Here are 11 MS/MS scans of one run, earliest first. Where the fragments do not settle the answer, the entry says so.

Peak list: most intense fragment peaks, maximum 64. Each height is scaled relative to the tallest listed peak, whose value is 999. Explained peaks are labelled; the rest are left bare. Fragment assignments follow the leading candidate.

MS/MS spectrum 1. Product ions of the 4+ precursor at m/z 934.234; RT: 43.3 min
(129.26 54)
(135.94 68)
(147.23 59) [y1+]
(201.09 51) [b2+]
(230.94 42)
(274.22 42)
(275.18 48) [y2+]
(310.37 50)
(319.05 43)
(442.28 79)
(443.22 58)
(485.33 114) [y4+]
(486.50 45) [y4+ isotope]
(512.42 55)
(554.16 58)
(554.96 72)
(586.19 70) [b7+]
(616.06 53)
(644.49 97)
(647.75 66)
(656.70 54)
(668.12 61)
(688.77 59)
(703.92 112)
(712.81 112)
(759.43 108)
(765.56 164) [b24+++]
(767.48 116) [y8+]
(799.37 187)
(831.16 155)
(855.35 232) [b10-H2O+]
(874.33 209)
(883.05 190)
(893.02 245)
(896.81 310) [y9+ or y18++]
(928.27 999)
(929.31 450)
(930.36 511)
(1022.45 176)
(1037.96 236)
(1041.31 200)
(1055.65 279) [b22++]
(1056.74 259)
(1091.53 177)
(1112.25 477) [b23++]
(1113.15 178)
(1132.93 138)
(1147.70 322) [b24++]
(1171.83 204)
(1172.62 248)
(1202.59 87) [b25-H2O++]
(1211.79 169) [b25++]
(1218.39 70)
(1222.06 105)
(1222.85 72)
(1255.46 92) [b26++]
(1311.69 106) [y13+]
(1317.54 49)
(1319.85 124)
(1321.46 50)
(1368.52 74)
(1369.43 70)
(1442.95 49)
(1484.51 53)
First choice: SLDGAAAAESTDRSPRPTSAPAIAQSQVTEGPGAPIKK isolated at M+1 [0.85]
Elemental formula: C157H262N48O57
Protein: Protein 4.1 (Epb41, P48193)
Location: 543-580

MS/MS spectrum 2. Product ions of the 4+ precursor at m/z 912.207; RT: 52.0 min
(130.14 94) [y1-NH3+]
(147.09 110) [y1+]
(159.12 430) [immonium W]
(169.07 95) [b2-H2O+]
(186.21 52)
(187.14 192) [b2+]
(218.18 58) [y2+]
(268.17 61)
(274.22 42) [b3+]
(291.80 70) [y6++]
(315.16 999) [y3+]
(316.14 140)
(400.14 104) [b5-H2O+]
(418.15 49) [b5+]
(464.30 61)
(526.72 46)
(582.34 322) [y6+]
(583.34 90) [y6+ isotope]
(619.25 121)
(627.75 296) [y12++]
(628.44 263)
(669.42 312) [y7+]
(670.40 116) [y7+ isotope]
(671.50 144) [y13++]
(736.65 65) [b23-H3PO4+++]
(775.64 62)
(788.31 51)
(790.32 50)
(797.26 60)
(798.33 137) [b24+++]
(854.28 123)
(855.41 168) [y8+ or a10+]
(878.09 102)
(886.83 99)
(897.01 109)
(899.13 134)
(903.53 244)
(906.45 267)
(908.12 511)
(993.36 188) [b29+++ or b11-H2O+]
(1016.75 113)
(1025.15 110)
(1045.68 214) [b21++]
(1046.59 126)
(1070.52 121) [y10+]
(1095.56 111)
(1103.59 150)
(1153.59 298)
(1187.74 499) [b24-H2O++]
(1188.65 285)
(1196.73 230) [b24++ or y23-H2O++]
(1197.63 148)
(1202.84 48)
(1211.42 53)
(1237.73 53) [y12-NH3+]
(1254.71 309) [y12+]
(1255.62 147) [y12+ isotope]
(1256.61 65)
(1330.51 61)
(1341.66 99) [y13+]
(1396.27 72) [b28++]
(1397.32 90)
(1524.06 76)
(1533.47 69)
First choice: SVSGSPEPAAKKPPAPPS(+79.97)PVQSQSPSTNWSPAVPAK [0.60]; or SVSGS(+79.97)PEPAAKKPPAPPSPVQSQSPSTNWSPAVPAK [0.10]
The site of the modification is ambiguous.

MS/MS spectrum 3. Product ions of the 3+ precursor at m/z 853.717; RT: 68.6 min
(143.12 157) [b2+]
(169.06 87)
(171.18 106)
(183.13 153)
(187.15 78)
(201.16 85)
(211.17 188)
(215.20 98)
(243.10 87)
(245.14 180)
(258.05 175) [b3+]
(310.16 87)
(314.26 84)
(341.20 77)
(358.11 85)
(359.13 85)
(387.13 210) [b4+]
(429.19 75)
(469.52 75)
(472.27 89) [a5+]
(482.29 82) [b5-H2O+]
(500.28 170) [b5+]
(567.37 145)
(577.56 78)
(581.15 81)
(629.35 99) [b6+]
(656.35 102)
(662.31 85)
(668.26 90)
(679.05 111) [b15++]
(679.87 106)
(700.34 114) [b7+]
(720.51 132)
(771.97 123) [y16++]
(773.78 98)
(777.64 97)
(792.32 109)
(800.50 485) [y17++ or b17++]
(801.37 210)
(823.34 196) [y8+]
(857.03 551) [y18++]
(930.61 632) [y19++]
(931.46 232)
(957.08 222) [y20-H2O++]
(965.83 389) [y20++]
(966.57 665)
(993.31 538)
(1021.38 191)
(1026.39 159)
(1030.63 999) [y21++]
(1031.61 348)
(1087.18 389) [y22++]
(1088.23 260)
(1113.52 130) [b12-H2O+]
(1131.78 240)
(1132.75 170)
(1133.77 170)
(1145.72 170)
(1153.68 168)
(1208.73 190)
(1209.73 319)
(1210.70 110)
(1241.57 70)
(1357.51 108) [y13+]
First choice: AADELEAFLGGGAPGSRHPGGGDYEE [0.90]
Elemental formula: C109H159N31O41
Protein: Rab-like protein 6 (Rabl6, Q5U3K5)
Location: 699-724

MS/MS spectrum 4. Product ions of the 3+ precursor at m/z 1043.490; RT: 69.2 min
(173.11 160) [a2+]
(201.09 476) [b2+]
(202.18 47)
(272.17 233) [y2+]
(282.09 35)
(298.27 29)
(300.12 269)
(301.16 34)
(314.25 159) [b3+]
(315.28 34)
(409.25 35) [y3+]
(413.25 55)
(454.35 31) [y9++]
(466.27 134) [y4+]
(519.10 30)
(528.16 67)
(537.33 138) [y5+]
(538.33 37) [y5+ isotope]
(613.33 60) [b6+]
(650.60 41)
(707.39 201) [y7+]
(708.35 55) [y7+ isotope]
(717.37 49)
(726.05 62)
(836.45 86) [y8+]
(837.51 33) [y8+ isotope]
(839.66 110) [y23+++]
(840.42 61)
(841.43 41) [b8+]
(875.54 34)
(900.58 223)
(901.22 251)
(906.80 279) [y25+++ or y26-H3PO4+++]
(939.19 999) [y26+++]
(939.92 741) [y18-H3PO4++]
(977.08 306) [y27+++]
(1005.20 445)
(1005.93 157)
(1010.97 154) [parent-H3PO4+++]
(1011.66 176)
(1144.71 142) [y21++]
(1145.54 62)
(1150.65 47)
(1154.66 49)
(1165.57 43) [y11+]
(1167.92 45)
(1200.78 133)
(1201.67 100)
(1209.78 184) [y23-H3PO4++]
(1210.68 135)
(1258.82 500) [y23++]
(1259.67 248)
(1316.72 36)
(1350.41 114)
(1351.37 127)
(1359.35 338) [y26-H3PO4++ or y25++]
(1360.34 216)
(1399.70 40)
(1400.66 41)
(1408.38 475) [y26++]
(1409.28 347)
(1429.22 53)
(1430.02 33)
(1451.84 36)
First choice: SLLPSDPMPSKNISLSS(+79.97)EEEAEGLAGHPR [0.40]; or SLLPSDPMPSKNISLS(+79.97)SEEEAEGLAGHPR [0.35]; or SLLPSDPMPSKNIS(+79.97)LSSEEEAEGLAGHPR [0.15]
The site of the modification is ambiguous.
Protein: Rab-like protein 6 (Rabl6, Q5U3K5)
Location: 467-495

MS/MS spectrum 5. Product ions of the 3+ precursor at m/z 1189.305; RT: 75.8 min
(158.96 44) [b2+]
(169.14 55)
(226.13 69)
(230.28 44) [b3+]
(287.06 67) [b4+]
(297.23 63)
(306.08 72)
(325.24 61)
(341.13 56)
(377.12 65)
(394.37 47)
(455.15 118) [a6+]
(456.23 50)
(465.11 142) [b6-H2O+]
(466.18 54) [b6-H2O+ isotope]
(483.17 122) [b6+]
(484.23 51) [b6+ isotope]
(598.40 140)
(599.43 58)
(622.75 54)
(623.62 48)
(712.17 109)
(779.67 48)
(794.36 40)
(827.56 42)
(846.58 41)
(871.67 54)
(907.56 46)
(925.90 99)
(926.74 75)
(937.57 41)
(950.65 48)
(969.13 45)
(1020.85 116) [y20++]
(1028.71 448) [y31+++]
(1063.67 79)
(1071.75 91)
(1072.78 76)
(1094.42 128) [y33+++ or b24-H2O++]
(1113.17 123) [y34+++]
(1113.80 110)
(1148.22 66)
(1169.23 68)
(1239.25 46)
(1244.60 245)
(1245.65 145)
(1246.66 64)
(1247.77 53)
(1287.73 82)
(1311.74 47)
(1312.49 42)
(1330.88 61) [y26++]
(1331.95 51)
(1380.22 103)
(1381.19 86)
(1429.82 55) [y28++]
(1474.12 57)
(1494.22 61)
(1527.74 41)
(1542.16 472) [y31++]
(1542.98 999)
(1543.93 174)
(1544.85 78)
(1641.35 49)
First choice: ASAGPVPGAVVIAEGLHPSLPSPTGN(+0.98)STPLGTSKEIR [0.20]; or ASAGPVPGAVVIAEGLHPSLPSPTGNSTPLGTSKEIR isolated at M+1 [0.05]
Either deamidation, or the instrument picked a heavier isotope.

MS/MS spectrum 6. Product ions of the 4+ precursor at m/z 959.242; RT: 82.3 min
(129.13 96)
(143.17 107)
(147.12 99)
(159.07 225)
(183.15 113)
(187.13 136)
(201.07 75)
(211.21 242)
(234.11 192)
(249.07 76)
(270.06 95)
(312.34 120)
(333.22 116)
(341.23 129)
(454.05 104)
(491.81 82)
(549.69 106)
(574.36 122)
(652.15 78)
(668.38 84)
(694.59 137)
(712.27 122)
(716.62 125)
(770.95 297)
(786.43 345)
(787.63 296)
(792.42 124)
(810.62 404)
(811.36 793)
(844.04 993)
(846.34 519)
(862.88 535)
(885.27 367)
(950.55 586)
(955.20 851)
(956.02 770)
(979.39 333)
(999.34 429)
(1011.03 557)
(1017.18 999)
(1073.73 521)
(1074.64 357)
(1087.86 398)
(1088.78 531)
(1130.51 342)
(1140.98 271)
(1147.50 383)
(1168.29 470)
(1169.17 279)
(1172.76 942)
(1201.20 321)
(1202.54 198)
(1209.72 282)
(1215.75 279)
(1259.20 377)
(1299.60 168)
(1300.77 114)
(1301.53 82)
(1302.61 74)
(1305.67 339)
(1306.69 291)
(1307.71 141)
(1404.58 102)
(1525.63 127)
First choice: no reliable match

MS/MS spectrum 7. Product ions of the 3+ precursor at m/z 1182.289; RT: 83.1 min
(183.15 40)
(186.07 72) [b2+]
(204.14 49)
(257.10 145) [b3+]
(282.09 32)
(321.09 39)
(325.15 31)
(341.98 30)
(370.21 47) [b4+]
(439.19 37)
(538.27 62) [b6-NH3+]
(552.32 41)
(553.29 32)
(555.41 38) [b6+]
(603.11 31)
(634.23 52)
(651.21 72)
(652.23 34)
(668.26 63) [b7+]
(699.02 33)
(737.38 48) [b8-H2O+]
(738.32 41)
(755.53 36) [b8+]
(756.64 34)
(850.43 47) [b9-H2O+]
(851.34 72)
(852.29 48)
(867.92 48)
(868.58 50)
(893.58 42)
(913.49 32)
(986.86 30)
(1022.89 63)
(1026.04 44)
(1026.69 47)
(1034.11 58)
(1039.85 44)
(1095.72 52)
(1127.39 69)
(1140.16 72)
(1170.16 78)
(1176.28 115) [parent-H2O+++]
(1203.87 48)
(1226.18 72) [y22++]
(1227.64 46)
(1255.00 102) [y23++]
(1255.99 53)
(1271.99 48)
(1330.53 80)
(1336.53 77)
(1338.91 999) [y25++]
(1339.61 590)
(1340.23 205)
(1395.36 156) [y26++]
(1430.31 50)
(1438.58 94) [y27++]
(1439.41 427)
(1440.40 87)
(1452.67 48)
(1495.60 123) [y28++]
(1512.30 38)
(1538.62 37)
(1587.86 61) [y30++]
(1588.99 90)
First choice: ANAIGQISLPAGSQAEINQGLWNSGPREPEIVVK isolated at M+1 [0.75]; or ANAIGQISLPAGSQAEINQGLWN(+0.98)SGPREPEIVVK [0.05]

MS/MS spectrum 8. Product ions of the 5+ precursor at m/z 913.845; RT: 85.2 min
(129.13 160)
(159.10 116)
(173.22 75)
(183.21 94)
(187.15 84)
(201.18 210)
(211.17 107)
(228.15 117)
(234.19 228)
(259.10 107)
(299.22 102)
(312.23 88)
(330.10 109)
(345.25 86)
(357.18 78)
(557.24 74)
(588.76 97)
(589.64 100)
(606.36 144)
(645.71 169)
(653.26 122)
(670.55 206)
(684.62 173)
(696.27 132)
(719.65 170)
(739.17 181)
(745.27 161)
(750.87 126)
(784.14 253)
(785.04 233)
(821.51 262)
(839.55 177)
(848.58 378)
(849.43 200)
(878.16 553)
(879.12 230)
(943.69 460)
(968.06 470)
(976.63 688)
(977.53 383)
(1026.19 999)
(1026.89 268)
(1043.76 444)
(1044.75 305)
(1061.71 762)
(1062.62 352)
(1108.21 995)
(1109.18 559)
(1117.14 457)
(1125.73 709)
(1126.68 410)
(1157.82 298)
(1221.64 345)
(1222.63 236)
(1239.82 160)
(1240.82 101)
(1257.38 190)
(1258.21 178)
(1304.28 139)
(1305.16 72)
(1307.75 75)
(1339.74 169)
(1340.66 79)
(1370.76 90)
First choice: no peptide assigned

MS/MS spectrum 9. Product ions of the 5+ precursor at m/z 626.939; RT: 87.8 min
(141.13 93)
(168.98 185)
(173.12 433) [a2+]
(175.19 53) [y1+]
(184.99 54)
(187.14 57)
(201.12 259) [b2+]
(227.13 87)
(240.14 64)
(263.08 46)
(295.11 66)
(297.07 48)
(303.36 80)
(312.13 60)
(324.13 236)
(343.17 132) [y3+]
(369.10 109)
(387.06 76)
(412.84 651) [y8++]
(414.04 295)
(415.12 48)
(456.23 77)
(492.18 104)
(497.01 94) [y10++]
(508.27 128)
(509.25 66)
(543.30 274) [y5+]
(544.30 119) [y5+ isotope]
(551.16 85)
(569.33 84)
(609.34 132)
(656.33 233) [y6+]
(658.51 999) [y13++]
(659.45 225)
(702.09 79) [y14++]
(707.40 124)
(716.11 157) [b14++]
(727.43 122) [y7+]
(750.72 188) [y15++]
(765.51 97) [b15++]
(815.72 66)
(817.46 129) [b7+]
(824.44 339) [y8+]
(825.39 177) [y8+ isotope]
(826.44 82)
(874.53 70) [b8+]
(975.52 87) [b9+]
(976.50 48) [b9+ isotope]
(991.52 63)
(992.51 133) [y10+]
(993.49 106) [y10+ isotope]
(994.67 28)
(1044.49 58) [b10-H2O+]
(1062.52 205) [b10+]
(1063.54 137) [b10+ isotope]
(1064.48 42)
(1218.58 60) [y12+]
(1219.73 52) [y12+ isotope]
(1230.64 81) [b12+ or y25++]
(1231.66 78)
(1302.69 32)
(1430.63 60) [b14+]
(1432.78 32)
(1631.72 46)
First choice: SIISRLFGTSPAAEVTPSPPEPAPALEAPAR isolated at M+1 [0.99]
Elemental formula: C140H225N37O44
Protein: Rab-like protein 6 (Rabl6, Q5U3K5)
Location: 368-398

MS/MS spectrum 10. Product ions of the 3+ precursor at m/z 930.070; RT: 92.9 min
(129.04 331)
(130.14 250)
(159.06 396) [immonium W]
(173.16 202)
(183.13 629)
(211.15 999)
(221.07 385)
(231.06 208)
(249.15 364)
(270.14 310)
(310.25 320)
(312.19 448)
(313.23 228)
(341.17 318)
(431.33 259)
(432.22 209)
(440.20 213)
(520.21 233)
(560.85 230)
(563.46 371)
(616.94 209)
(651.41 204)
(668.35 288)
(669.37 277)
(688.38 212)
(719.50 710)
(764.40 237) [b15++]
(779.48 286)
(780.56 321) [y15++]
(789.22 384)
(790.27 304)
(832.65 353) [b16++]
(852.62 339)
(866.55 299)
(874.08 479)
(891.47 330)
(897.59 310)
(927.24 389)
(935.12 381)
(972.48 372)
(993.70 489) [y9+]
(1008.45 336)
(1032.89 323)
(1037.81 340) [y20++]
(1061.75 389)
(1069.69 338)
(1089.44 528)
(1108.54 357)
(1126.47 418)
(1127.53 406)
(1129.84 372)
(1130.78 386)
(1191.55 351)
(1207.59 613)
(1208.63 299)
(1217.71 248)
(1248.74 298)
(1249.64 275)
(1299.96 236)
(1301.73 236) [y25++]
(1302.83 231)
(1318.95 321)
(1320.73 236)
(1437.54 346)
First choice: WQGGERSM(+15.99)SGHSGPGHMMNR(+28.03)GGMSGR [0.30]

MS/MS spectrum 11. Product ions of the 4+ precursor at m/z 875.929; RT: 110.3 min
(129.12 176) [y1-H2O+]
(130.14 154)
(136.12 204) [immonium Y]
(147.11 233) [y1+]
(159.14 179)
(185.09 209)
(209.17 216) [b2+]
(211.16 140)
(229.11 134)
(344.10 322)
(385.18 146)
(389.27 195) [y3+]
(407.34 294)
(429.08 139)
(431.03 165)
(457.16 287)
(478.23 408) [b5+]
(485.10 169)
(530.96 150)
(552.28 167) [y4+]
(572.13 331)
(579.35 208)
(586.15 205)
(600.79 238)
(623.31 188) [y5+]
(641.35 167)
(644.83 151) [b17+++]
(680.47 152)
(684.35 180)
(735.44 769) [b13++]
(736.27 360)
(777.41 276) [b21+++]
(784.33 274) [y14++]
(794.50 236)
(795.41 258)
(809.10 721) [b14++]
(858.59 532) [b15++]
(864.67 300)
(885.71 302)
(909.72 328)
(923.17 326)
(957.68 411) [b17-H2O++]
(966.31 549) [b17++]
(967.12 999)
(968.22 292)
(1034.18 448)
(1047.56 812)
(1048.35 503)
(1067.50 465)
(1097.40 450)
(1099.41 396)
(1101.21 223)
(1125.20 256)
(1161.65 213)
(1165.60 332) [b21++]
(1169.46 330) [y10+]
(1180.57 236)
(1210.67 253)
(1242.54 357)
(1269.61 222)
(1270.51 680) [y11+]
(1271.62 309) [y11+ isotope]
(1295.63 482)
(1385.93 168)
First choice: HAVAVMTVRELFDFVTDPSITADNMDAYLEK isolated at M+2 [0.75]; or HAVAVMTVRELFDFVTDPSITADN(+0.98)MDAYLEK isolated at M+1 [0.10]
Either deamidation, or the instrument picked a heavier isotope.
Protein: Serine/threonine-protein kinase RIO1 (Riok1, Q922Q2)
Location: 370-400

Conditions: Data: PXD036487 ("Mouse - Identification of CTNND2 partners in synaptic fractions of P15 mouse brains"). The biological source of the sample is Mus musculus. The study seeks binding partners of the synaptic protein CTNND2 (delta-catenin) in developing synapses. Synaptic membrane fractions from postnatal day 15 mouse brains were immunoprecipitated with an anti-CTNND2 antibody or control rabbit IgG, and the bound proteins were identified by LC-MS/MS. Recorded for this sample: strain: Swiss; material: brain synaptic membrane fraction; time: postnatal day 15. The proteins underwent trypsin digestion. Data were collected with HCD fragmentation on Orbitrap Fusion. Fragment m/z values are accurate only to about 0.5.